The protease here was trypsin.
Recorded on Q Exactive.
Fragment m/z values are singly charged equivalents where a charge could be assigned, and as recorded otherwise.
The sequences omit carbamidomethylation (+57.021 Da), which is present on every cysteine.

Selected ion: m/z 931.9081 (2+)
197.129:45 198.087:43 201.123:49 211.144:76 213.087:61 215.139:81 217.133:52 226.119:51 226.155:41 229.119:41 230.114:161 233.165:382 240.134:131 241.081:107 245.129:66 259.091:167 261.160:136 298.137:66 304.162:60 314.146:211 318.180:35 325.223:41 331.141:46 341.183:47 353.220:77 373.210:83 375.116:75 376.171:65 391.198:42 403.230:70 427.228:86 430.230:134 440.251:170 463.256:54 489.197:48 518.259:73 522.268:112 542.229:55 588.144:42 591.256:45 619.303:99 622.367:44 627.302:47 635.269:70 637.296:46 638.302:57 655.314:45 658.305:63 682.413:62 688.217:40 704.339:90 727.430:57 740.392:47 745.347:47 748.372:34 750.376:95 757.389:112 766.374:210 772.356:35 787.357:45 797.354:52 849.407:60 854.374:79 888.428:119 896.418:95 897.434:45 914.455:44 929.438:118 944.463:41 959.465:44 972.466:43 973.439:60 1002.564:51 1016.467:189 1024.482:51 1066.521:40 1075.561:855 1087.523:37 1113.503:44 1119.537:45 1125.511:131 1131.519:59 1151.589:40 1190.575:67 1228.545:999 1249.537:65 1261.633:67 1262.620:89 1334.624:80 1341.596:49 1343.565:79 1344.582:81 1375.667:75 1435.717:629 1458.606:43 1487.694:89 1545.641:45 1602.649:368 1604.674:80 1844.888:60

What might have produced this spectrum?
FIGSDDPDSYFTDVER
Reliability: 0.99

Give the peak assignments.
233.165 (a2); 261.160 (b2); 304.162 (y2); 318.180 (b3); 375.116 (internal GSDD); 403.230 (y3); 518.259 (y4); 619.303 (y5); 635.269 (b6); 748.372 (y6-H2O); 766.374 (y6); 929.438 (y7); 1016.467 (y8); 1113.503 (y9-H2O); 1228.545 (y10); 1343.565 (y11); 1458.606 (y12); 1545.641 (y13); 1602.649 (y14)

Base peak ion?
Assignment for m/z 1228.545: y10, i.e. the last 10 residues (PDSYFTDVER), charge 1+.

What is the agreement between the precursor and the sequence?
The calculated value is m/z 931.9076, and the resulting error is +0.5 ppm.

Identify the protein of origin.
Anoctamin (NEMVEDRAFT_v1g79192, A7REV0), residues 120 to 135.

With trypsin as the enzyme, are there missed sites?
It has none.